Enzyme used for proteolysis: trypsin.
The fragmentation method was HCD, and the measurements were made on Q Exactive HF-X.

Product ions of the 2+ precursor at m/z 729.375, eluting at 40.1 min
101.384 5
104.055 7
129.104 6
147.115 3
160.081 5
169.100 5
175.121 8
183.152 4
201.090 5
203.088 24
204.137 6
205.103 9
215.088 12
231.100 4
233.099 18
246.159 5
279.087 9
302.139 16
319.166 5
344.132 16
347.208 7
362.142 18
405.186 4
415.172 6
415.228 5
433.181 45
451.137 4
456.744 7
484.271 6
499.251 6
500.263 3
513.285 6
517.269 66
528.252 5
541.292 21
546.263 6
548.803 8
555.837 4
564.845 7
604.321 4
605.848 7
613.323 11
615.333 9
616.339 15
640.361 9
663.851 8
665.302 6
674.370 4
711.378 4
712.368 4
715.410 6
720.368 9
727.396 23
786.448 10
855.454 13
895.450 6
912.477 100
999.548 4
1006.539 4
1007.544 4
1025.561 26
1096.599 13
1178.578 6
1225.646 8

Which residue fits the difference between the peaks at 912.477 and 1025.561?
Gap: 113.084 | Match: leucine or isoleucine (L/I) | Residue mass: 113.084

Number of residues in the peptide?
14 residues.

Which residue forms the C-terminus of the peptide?
Arginine, R.

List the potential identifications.
MTEAIGQSVGHTAR
Confidence: 0.99

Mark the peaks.
y1 at 175.121, y2 at 246.159, y3 at 347.208, y4 at 484.271, y5 at 541.292, y6 at 640.361, y7 at 727.396, y8 at 855.454, y9 at 912.477, y9++ at 456.744, y10 at 1025.561, y10++ at 513.285, y11 at 1096.599, y11++ at 548.803, y12 at 1225.646, y12++ at 613.323, y13++ at 663.851, b2 at 233.099, b3 at 362.142, b4 at 433.181, b5 at 546.263, y9-NH3 at 895.450, y10-H2O at 1007.544, y12-H2O++ at 604.321, b2-H2O at 215.088, b3-H2O at 344.132, b4-H2O at 415.172, b5-H2O at 528.252, a2 at 205.103, a4 at 405.186, p-H2O++ at 720.368, int EA at 201.090, int TE at 231.100, int TEA at 302.139, imm(M) at 104.055

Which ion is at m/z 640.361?
For m/z 640.361, the assignment is y6: the last 6 residues (VGHTAR), charge 1+.

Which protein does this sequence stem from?
Pyruvate kinase (pyk, A0A2R8A0K1, Carnobacterium divergens), residues 355 to 368 (other genes whose proteins hold it: 1).

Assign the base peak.
For m/z 912.477, the assignment is y9: the last 9 residues (GQSVGHTAR), charge 1+.

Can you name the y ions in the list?
y1, y2, y3, y4, y5, y6, y7, y8, y9, y10, y11, y12 and y13.